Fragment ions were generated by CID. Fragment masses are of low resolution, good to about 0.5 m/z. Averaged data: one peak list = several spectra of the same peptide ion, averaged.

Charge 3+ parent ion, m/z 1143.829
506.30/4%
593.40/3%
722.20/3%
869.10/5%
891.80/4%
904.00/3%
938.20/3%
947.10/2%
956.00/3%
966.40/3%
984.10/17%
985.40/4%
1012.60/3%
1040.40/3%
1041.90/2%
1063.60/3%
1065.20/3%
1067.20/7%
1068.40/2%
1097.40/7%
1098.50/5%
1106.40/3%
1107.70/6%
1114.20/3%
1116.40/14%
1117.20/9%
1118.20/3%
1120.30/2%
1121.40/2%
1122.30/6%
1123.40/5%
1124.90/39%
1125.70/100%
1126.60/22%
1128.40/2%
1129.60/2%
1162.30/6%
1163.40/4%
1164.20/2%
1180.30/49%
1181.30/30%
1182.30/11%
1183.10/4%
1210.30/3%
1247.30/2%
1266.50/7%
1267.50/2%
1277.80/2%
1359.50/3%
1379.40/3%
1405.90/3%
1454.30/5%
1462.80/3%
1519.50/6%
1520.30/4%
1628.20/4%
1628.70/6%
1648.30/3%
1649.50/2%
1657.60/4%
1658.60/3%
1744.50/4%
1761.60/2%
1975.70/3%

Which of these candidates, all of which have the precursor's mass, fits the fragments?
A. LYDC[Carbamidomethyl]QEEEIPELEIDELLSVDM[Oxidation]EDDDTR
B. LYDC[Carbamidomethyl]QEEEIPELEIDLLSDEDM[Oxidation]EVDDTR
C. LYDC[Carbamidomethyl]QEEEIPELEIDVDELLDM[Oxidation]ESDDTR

Result: C, LYDC[Carbamidomethyl]QEEEIPELEIDVDELLDM[Oxidation]ESDDTR.

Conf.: very high, 99%
Ion assignments:
1125.70 → y19++
1180.30 → b9+
1181.30 → b9+ isotope
984.10 → y8+
1116.40 → y19-H2O++
1097.40 → y9+
1067.20 → b8+
1162.30 → b9-H2O+
869.10 → y7+
1098.50 → y9+ isotope
1454.30 → y12+
1628.20 → b27++
1163.40 → b9-H2O+ isotope
938.20 → b7+
1975.70 → b16+
1210.30 → y10+
956.00 → y16++
722.20 → y6+
1761.60 → b14+